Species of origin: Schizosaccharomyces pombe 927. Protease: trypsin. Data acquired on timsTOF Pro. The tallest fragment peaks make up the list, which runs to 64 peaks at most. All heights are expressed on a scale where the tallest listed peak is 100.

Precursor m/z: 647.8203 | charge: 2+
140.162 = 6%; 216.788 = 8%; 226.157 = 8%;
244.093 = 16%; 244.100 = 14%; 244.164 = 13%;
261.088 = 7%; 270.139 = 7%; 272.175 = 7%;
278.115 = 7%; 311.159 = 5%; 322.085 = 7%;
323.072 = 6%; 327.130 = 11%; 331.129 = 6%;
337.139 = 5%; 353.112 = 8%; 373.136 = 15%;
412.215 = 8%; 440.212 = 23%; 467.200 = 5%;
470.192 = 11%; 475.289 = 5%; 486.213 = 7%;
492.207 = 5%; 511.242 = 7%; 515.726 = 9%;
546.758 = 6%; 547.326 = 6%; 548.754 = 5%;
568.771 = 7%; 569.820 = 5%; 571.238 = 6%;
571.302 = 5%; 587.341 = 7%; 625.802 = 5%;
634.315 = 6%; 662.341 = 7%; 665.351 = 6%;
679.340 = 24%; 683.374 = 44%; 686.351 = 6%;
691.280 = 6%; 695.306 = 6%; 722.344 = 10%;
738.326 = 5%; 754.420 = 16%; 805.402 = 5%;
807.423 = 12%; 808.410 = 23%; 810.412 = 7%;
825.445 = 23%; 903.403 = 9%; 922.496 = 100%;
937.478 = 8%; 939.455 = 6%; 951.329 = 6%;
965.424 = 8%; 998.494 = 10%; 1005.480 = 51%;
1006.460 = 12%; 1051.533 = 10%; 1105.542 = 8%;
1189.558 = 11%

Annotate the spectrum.
y2 +PK 244.164; y6 683.374; y7 +A 754.420; y8 +A 825.445; y9 +P 922.496; y10 +E 1051.533; b2 +NE 244.093; b3 +E 373.136; b4 +P 470.192; y2-H2O 226.157; y6-H2O 665.351; y8-H2O 807.423; y8-NH3 808.410; internal PND 327.130; internal PNDL 440.212

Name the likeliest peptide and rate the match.
NEEPAAPNDLPK
Confidence: 99%

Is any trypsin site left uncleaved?
No.